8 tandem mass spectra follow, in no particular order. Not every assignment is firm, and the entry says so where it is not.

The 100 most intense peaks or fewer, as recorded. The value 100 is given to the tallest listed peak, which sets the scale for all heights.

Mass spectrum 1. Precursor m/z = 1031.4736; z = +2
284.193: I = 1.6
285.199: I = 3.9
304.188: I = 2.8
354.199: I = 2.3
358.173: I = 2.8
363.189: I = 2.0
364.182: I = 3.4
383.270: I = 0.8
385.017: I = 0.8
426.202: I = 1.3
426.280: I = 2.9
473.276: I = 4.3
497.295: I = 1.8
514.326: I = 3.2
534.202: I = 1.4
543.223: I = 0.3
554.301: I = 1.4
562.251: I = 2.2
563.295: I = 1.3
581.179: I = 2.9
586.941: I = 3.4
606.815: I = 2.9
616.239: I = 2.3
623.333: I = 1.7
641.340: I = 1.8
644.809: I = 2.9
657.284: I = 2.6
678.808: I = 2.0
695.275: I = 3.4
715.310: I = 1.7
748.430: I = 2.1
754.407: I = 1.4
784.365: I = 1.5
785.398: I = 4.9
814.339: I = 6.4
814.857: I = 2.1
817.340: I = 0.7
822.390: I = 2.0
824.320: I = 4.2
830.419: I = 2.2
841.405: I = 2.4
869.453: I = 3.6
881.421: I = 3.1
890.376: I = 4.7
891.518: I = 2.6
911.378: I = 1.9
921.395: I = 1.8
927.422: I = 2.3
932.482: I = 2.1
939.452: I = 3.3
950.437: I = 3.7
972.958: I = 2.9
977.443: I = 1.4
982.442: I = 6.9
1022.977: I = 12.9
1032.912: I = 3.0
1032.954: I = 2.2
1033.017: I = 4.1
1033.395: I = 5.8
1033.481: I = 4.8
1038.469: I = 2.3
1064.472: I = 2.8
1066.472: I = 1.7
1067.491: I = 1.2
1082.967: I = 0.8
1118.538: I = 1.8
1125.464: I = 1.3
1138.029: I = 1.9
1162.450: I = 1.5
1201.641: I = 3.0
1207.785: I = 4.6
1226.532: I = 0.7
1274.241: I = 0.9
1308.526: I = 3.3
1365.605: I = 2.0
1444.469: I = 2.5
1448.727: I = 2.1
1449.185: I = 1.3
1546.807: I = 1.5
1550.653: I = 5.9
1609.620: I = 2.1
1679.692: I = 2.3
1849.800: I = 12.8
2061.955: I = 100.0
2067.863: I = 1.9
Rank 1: VLAVNQEN[+0.9840]EHLMEDYEK
Confidence: 0.70
Other possibilities: anything else (0.30)
Fragment annotation: 284.193: b3; 383.270: b4; 754.407: b7; 814.339: y6; 869.453: b8; 927.422: y7; 972.958: y16-H2O++; 1022.977: prec-NH3++; 1064.472: y8; 1308.526: y10; 1679.692: y13; 1849.800: y15; 2061.955: prec

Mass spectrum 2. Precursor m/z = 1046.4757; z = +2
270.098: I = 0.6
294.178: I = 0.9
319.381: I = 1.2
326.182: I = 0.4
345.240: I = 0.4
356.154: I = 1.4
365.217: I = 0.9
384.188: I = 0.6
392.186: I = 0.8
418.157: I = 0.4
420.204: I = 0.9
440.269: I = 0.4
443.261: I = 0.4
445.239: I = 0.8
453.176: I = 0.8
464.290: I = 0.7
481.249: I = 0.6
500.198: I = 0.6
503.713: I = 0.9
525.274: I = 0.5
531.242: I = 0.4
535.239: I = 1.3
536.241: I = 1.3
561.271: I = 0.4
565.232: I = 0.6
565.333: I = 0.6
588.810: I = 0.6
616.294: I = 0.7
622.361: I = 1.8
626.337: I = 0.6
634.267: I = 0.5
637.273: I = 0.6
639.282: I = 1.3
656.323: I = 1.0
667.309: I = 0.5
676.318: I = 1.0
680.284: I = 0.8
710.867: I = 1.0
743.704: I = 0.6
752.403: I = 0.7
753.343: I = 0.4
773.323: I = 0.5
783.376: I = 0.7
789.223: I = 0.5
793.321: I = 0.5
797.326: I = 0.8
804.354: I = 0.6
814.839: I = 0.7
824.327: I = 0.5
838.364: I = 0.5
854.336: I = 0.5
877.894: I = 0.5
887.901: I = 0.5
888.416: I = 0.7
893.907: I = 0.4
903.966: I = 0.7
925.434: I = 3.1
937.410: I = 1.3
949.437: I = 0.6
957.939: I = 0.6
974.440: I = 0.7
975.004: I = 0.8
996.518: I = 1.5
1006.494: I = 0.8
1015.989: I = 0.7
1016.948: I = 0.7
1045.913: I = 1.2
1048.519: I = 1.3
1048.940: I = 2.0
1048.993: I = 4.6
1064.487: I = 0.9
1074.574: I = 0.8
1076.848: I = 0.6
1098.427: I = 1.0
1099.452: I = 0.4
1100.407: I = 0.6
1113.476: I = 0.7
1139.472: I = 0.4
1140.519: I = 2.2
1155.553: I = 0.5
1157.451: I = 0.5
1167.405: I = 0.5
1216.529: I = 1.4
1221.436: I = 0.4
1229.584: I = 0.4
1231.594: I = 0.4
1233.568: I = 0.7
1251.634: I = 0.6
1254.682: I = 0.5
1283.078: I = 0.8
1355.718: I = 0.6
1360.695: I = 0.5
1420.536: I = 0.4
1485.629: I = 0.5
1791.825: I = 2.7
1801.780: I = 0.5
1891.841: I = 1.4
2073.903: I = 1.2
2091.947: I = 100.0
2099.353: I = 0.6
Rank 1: GWGPHC[+57.0215]EIC[+57.0215]PFQ[+0.9840]GTVAFK
Confidence: 0.50
Other possibilities: anything else (0.50)
Fragment annotation: 294.178: y2; 365.217: y3; 464.290: y4; 535.239: b5; 565.333: y5; 622.361: y6; 814.839: b14++; 824.327: b7; 887.901: y15-NH3++; 937.410: b8; 1155.553: y10; 1791.825: y15; 2091.947: prec

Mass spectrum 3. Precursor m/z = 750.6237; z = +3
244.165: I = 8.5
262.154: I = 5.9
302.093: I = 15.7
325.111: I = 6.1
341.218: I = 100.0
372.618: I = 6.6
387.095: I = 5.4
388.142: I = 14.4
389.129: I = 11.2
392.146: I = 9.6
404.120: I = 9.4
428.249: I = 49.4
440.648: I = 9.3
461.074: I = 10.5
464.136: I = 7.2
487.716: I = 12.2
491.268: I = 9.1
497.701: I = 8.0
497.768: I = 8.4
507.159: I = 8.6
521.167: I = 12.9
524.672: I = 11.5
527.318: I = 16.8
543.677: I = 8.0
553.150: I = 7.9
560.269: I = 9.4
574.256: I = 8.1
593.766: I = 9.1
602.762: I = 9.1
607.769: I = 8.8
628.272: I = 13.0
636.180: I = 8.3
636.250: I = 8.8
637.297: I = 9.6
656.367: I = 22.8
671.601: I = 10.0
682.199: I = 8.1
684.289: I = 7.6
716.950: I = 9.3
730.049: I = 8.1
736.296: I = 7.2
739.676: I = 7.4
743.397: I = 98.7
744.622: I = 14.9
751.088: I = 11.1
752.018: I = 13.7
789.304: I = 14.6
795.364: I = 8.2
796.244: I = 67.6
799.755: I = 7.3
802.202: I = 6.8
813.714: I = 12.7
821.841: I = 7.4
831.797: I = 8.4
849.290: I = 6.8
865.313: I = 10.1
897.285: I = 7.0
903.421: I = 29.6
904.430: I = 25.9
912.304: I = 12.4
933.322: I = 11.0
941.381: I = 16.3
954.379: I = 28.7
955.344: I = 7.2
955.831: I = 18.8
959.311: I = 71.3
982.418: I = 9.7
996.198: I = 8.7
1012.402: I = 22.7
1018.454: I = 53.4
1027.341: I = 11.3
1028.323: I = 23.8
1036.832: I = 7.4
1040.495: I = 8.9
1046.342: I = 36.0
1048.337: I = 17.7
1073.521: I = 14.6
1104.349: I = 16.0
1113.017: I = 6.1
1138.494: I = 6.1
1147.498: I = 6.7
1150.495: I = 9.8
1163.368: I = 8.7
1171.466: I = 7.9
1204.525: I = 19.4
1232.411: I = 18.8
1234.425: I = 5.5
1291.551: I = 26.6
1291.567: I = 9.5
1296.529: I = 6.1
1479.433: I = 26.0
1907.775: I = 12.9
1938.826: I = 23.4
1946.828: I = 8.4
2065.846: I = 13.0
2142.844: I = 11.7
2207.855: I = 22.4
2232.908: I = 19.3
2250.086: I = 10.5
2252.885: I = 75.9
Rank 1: C[+119.0041]IC[+57.0215]NEGYSGEDC[+57.0215]SEVSPPK
Confidence: 0.80
Other possibilities: anything else (0.20)
Fragment annotation: 244.165: y2; 341.218: y3; 389.129: SGED internal; 428.249: y4; 527.318: y5; 574.256: y10++; 593.766: y11-H2O++; 602.762: y11++; 656.367: y6; 743.397: y7; 744.622: prec-H2O+++; 796.244: b6; 903.421: y8; 904.430: y8 isotope; 959.311: b7; 1018.454: y9; 1028.323: b8-H2O; 1046.342: b8; 1147.498: y10; 1204.525: y11; 1232.411: b10; 1291.551: y12

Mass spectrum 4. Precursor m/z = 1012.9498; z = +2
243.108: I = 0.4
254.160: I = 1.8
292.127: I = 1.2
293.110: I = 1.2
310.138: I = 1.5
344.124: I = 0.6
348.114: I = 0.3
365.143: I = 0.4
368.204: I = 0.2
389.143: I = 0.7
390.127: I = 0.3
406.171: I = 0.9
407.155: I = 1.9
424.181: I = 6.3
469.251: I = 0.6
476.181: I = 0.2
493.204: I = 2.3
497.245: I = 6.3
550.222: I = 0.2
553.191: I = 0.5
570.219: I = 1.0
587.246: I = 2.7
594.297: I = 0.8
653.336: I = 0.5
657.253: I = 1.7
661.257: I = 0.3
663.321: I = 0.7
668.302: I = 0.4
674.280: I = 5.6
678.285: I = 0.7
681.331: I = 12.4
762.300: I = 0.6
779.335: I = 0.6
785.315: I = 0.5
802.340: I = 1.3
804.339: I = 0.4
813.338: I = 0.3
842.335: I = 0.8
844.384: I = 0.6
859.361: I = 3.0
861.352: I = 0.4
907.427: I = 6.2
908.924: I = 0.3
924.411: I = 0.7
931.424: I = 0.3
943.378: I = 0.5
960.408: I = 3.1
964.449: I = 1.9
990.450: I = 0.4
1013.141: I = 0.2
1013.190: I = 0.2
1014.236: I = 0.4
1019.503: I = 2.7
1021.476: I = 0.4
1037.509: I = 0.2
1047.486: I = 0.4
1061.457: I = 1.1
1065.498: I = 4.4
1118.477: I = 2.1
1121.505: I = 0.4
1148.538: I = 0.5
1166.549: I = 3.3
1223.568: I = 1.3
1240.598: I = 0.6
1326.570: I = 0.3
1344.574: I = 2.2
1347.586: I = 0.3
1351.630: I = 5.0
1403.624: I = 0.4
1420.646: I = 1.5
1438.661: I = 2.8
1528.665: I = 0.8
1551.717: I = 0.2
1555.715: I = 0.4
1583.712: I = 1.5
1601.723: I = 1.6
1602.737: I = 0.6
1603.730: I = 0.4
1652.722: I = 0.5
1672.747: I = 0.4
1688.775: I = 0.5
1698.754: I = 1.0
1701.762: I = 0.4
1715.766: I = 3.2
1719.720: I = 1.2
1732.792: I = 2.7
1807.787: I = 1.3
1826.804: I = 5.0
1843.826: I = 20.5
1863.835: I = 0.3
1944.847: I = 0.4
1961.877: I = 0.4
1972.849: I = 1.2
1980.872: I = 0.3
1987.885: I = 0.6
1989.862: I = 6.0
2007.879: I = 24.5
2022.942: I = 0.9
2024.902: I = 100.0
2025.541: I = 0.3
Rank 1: RPGGEPSPEGTTGQSYNQY
Confidence: 0.99
Fragment annotation: 243.108: NQ internal; 254.160: b2; 293.110: y2-NH3; 310.138: y2; 365.143: SYN internal; 368.204: b4; 406.171: y3-H2O; 407.155: y3-NH3; 424.181: y3; 469.251: a5; 493.204: QSYN internal; 497.245: b5; 570.219: y4-NH3; 587.246: y4; 594.297: b6; 653.336: a7; 657.253: y5-NH3; 663.321: b7-H2O; 674.280: y5; 681.331: b7; 785.315: y6-NH3; 802.340: y6; 842.335: y7-NH3; 859.361: y7; 907.427: b9; 943.378: y8-NH3; 960.408: y8; 964.449: b10; 1037.509: a11; 1047.486: b11-H2O; 1061.457: y9; 1065.498: b11; 1118.477: y10; 1148.538: b12-H2O; 1166.549: b12; 1223.568: b13; 1326.570: y12-H2O; 1344.574: y12; 1351.630: b14; 1420.646: b15-H2O; 1438.661: b15; 1528.665: y14; 1583.712: b16-H2O; 1601.723: b16; 1602.737: b16 isotope; 1603.730: b16 2nd isotope; 1715.766: b17; 1826.804: b18-NH3; 1843.826: b18; 2024.902: prec

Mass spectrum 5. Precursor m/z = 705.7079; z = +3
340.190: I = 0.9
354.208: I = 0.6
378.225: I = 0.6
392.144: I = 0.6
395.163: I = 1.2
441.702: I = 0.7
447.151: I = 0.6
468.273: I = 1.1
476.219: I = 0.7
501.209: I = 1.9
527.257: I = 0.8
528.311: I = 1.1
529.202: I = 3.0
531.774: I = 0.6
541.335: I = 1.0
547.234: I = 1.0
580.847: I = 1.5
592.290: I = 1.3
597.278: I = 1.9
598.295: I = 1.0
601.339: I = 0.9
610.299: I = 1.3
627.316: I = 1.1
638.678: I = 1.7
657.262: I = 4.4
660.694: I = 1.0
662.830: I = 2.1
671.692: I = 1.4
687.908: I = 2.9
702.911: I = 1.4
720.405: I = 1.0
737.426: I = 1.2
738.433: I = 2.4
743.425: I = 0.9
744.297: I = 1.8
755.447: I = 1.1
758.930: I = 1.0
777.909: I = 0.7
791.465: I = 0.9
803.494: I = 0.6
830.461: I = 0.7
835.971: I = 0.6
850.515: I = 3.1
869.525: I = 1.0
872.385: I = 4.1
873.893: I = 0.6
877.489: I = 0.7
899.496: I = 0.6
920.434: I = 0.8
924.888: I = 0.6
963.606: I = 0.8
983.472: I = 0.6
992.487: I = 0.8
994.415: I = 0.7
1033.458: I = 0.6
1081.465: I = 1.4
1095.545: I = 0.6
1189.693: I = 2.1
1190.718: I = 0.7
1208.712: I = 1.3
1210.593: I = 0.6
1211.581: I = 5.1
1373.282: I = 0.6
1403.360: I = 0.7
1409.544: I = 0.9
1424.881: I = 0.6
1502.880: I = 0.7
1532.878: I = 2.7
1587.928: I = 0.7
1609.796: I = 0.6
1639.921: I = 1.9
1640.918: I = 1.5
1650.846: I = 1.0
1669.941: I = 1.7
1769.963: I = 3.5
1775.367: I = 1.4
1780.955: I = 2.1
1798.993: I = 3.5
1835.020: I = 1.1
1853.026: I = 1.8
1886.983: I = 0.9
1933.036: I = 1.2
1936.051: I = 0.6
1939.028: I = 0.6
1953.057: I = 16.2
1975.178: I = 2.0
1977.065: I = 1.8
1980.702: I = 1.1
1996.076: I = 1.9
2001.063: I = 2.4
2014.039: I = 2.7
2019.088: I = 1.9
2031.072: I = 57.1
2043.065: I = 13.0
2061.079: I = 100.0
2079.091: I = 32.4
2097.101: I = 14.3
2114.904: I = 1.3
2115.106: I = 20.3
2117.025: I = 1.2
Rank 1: FDEHQSKPEILNLVK[+162.0528]R
Confidence: 0.40
Other possibilities: anything else (0.60)
Fragment annotation: 392.144: b3; 476.219: b8-H2O++; 501.209: a4; 529.202: b4; 597.278: b10-H2O++; 657.262: b5; 662.830: b11++; 744.297: b6; 791.465: y5; 872.385: b7; 1081.465: b9-NH3; 1211.581: b10; 1650.846: b14; 1835.020: y14-H2O; 1853.026: y14; 2115.106: prec

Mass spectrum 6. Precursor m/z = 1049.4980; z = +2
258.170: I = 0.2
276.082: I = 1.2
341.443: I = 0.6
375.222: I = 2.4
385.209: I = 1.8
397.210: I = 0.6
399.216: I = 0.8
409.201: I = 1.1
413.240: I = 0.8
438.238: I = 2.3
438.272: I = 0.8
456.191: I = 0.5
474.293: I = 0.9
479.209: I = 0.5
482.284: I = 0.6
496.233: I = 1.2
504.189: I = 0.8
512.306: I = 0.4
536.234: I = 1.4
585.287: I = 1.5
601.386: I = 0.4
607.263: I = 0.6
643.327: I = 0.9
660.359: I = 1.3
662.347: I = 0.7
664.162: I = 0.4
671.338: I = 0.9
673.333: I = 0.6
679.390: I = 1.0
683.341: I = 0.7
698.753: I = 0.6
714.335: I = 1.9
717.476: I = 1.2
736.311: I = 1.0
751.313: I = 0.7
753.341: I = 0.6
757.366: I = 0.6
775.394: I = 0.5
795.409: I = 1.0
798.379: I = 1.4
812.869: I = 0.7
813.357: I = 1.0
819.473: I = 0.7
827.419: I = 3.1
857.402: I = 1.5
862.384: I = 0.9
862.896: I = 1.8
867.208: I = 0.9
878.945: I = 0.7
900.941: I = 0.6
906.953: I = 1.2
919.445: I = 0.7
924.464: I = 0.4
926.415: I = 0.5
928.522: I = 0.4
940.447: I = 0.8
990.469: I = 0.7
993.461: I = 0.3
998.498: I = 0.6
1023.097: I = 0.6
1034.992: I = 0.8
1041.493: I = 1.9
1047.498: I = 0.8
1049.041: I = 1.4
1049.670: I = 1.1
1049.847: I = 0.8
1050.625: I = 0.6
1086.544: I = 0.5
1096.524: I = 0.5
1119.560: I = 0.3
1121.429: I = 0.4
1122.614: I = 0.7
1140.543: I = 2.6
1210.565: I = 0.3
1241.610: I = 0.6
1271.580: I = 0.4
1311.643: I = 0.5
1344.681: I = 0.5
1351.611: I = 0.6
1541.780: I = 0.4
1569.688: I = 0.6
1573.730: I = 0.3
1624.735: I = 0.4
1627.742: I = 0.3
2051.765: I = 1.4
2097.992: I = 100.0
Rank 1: SPLSAEELMTIEDEGVLDK with a sodium ion in place of a proton (+21.982 Da) (unlocalised)
Confidence: 0.40
Other possibilities: anything else (0.60)
Fragment annotation: 375.222: y3; 385.209: b4; 438.238: b5-H2O; 474.293: y4; 585.287: b6; 643.327: y6-NH3; 660.359: y6; 714.335: b7; 757.366: y13++; 775.394: y7; 812.869: y14-H2O++; 813.357: y14-NH3++; 827.419: b8; 857.402: y15++; 926.415: y8; 940.447: b9-H2O; 1041.493: b10-H2O; 1140.543: y10; 1271.580: y11; 2097.992: prec

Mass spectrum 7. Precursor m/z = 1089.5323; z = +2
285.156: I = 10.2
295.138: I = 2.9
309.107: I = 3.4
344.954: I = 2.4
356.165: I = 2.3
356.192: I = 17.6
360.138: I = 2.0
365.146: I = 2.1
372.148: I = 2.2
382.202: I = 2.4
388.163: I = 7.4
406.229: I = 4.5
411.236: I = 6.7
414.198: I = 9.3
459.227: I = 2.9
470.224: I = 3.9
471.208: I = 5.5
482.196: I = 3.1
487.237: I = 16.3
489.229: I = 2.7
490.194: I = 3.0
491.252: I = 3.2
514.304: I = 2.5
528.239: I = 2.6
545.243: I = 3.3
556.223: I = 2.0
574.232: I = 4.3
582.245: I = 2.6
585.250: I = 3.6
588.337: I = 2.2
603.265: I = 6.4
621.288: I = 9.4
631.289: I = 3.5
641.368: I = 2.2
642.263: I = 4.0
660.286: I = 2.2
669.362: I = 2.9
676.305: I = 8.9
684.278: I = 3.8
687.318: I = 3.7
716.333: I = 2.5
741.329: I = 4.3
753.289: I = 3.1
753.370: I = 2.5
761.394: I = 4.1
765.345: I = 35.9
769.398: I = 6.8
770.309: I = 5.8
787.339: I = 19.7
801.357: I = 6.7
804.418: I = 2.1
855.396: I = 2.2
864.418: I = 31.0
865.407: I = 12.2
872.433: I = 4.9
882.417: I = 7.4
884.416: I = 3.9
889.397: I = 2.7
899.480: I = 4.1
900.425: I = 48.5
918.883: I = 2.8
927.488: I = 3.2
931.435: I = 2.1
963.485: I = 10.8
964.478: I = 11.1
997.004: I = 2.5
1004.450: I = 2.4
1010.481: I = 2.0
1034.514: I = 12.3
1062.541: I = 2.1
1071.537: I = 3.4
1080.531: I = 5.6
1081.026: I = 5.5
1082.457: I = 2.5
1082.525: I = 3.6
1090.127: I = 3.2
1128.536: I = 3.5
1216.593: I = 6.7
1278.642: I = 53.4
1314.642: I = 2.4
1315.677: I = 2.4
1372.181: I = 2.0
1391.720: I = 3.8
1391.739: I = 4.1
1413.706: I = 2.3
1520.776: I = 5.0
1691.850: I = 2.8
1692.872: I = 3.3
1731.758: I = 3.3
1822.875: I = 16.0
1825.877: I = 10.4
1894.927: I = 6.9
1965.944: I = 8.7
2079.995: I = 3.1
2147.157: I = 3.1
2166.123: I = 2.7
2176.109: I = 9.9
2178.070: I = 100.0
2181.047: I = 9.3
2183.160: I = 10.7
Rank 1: VNAAMN[+0.9840]GQLPFAVVGSMDEVK
Confidence: 0.80
Other possibilities: VNAAMNGQ[+0.9840]LPFAVVGSMDEVK (0.15)
Too few site-determining ions to place the modification firmly.
Fragment annotation for the first candidate: 285.156: b3; 356.192: b4; 388.163: NAAM internal; 414.198: N[+0.9840]GQL internal; 487.237: b5; 514.304: PFAVV internal; 621.288: y5; 642.263: b7-NH3; 765.345: y7; 770.309: b8-NH3; 787.339: b8; 864.418: y8; 872.433: a9; 882.417: b9-H2O; 900.425: b9; 963.485: y9; 1034.514: y10; 1080.531: prec-H2O++; 1081.026: prec-H2O++ isotope; 1278.642: y12; 1314.642: b13; 1391.720: y13; 1413.706: b14; 1691.850: y16; 1822.875: y17; 2178.070: prec

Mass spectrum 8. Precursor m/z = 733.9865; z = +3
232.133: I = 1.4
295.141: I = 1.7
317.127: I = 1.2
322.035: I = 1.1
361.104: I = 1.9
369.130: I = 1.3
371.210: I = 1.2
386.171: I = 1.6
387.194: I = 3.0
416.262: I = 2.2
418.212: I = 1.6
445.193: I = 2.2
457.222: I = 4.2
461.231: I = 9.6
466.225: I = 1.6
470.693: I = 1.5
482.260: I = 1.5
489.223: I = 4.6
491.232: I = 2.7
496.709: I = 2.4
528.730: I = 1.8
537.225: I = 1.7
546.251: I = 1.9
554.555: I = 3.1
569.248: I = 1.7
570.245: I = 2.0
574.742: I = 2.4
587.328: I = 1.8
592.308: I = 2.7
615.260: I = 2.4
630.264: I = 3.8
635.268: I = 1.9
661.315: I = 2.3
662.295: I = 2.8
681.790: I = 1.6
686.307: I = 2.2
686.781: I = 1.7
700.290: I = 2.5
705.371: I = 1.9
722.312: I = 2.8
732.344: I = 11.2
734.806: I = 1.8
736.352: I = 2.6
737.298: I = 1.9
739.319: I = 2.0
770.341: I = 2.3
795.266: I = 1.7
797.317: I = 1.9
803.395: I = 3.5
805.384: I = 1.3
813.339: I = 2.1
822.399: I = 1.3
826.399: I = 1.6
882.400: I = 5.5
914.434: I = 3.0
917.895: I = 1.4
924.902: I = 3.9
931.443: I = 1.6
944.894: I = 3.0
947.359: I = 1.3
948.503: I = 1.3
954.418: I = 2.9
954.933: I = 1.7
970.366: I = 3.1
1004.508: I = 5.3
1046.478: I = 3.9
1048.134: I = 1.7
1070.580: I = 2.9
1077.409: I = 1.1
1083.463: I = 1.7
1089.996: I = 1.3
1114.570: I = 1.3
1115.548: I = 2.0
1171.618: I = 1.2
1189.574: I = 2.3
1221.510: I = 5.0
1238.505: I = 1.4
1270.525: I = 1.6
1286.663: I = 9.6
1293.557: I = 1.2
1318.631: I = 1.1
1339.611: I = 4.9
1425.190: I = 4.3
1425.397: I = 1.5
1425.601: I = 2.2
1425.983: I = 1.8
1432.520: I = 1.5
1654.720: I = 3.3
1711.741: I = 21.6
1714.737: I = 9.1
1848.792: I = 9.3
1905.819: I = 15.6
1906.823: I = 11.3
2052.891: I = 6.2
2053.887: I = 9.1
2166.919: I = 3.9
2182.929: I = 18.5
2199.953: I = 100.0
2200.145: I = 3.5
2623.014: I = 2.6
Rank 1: FFGHGAEDSLADQAANEWGR and a sodium ion in place of a proton (+21.982 Da), position not fixed by the fragments
Confidence: 0.90
Fragment annotation: 295.141: b2; 386.171: ADQA internal; 418.212: y3; 457.222: y8-H2O++; 461.231: a4; 466.225: y8++; 489.223: b4; 546.251: b5; 635.268: b12++; 661.315: y5; 732.344: y6; 770.341: b15++; 803.395: y7; 914.434: y8-NH3; 924.902: y17++; 931.443: y8; 944.894: y18-NH3++; 970.366: b9; 1046.478: y9; 1083.463: b10; 1654.720: y15; 1711.741: y16; 1848.792: y17; 1905.819: y18; 1906.823: y18 isotope; 2052.891: y19; 2053.887: y19 isotope; 2199.953: prec

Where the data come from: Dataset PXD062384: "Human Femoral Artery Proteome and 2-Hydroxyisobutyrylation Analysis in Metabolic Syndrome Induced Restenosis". The sample comes from Homo sapiens. The study examines how metabolic syndrome relates to restenosis after stenting in peripheral arterial disease, profiling the proteome and lysine 2-hydroxyisobutyrylation (Khib) in human femoral artery tissue. Whole-proteome and Khib-modified peptide analyses were performed on restenotic vessels from patients with and without metabolic syndrome. The sample was digested using trypsin. Instrument used: timsTOF Pro. Where isotope peaks gave a fragment's charge, it was converted to its singly charged m/z.